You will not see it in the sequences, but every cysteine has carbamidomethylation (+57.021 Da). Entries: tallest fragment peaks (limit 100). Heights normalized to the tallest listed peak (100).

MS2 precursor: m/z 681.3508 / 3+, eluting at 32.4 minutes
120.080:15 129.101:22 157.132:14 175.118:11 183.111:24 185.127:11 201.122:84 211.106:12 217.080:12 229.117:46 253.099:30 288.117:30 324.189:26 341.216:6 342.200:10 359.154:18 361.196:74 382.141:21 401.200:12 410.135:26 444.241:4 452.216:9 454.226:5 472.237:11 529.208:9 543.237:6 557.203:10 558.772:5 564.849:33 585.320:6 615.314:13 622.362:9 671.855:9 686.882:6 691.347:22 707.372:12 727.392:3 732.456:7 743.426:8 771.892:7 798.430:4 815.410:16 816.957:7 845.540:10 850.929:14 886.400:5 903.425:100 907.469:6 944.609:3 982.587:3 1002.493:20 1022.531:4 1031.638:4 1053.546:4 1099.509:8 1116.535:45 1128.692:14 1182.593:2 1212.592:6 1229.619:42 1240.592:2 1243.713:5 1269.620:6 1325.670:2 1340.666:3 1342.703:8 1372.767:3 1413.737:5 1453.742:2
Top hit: EVLASEAILNVPDKSDWR
P(correct): 99%
PTMs: none
Precursor mass error: -8.5 ppm
Share of listed intensity explained: 69%
Backbone bonds with an ion: 13 of 17
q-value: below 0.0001
Protein's organism: Homo sapiens
Order taken from the database: E1-V2, P12-D13, K14-D16
Annotation: 903.425 [y7], 201.122 [a2], 361.196 [y2], 229.117 [b2], 1116.535 [y9], 1229.619 [y10], 288.117 [internal ASE], 324.189 [b3-H2O], 691.347 [y5], 1002.493 [y8], 359.154 [internal ASEA], 815.410 [y14²⁺], 157.132 [internal LA-CO], 850.929 [y15²⁺], 615.314 [y10²⁺], 707.372 [y12²⁺], 211.106 [b2-H2O], 217.080 [internal SE], 401.200 [internal LASE], 185.127 [internal LA], 175.118 [y1], 342.200 [b3], 671.855 [y11²⁺], 452.216 [y7²⁺], 1342.703 [y11], 1099.509 [y9-NH3], 771.892 [y13²⁺], 1212.592 [y10-NH3], 907.469 [y16²⁺], 341.216 [internal ILN], 543.237 [internal PDKSD], 886.400 [y7-NH3], 1413.737 [y12], 558.772 [y9²⁺], 1325.670 [y11-NH3]

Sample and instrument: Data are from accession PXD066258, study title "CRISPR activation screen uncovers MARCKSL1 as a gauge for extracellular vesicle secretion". The sample was prepared from Homo sapiens. Proteolytic enzyme: trypsin. Fragmentation mode: HCD.